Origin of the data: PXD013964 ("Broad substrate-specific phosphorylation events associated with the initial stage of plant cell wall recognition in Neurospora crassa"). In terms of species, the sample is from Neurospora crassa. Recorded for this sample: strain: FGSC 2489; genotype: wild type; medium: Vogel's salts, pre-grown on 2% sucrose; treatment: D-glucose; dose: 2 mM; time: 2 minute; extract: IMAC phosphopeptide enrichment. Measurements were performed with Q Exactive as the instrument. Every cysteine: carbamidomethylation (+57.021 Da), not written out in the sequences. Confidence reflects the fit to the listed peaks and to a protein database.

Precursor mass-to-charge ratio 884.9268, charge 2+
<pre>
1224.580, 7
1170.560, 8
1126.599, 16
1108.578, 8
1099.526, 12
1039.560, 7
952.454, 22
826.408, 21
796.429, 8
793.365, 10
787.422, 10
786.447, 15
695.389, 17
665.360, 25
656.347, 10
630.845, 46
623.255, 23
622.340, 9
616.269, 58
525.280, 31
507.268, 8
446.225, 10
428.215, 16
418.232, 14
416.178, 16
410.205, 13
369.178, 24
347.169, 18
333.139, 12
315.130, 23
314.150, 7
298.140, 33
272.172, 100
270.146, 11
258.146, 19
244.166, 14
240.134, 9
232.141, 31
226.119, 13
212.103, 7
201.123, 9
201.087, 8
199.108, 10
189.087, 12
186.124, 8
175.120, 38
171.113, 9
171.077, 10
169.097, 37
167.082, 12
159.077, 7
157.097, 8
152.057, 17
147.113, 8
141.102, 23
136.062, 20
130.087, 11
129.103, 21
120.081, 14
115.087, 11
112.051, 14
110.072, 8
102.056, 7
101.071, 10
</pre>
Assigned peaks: b2-H2O (171.077), y1 (175.120), b2 (189.087), internal SGL-H2O (240.134), internal SGL (258.146), y2 (272.172), b4-H2O (315.130), b4 (333.139), a5 (418.232), b5-H2O (428.215), b5 (446.225), y5-H3PO4 (525.280), y5 (623.255), y7-H3PO4 (695.389), y7 (793.365), y11-H3PO4 (1039.560), y12-H3PO4 (1126.599), y12 (1224.580)
Sequences that fit:
1. STSGLVSSGTVGLPSS(ph)PR | high, 90%
2. STSGLVSSGTVGLPS(ph)SPR | very low, 10%
Calculated monoisotopic mass: 1767.8404 Da
Precursor mass error: -0.8 ppm
Neutral mass: 1767.839 Da